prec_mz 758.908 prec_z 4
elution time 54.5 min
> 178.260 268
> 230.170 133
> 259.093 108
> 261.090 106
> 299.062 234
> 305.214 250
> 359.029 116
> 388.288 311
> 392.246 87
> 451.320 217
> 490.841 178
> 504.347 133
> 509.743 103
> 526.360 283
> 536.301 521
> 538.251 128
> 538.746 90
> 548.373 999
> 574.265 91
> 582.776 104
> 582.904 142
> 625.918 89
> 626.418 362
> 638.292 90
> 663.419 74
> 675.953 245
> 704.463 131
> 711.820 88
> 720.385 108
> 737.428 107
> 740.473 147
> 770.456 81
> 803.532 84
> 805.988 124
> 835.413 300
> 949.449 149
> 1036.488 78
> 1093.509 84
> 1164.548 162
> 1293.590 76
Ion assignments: y1 (451.320), y2 (548.373), y3²⁺ (490.841), y4²⁺ (526.360), y5²⁺ (582.904), y6²⁺ (626.418), y7²⁺ (675.953), y8²⁺ (740.473), y9²⁺ (805.988), b1 (392.246), b3 (536.301), b5 (720.385), b6 (835.413), b7 (949.449), b8 (1036.488), b9 (1093.509), b10 (1164.548), b11 (1293.590), int EE (259.093), int EM (261.090), int AK[+304.2071] (504.347), int SLAK[+304.2071] (704.463), intact tag (305.214)
Sequence: [+304.2071]-SGSPSDNSGAEEMEVSLAK[+304.2071]PK[+304.2071], probability 0.99
Theoretical neutral mass: 3031.5954 Da | From protein: RAC-alpha serine/threonine-protein kinase (Akt1, P31750) | Protein positions: 122-142 | Species: Mus musculus | Measured neutral mass: 3031.603 Da | Order not shown by the fragments: G2-S3, P4-S5

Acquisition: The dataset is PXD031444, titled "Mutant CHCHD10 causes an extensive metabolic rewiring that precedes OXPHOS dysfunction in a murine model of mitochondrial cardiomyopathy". Material from Mus musculus was analysed. Recorded for this sample: material: heart. Protease used: trypsin. Data were collected with HCD fragmentation on Orbitrap Fusion Lumos.